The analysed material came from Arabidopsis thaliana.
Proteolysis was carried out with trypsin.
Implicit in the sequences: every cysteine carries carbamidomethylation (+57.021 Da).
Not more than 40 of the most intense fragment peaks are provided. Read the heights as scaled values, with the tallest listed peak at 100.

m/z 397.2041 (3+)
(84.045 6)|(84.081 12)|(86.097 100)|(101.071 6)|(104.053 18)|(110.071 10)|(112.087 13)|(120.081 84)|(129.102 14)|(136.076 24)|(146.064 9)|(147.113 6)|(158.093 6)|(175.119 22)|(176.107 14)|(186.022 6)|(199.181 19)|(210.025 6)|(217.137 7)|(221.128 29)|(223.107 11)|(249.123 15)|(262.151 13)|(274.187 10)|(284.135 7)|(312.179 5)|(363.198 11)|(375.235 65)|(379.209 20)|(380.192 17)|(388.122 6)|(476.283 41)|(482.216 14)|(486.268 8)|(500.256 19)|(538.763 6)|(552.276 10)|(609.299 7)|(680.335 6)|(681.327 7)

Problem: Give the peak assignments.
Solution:
- 175.119: y1+ +R
- 363.198: y3+ +ST
- 500.256: y4+ +H
- 482.216: y8++
- 538.763: y9++ +L
- 158.093: y1-NH3+
- 199.181: a2+
- 84.045: Imm-Q-NH3
- 86.097: Imm-L/I
- 101.071: Imm-Q
- 110.071: Imm-H
- 112.087: Imm-R-NH3
- 136.076: Imm-Y

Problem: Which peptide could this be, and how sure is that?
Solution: LLGDYQHSTR
How sure: near certain, 99%

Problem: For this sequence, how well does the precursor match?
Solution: +1.5 ppm, based on a calculated m/z of 397.2035.

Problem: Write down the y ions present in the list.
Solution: y1, y3, y4, y8 and y9.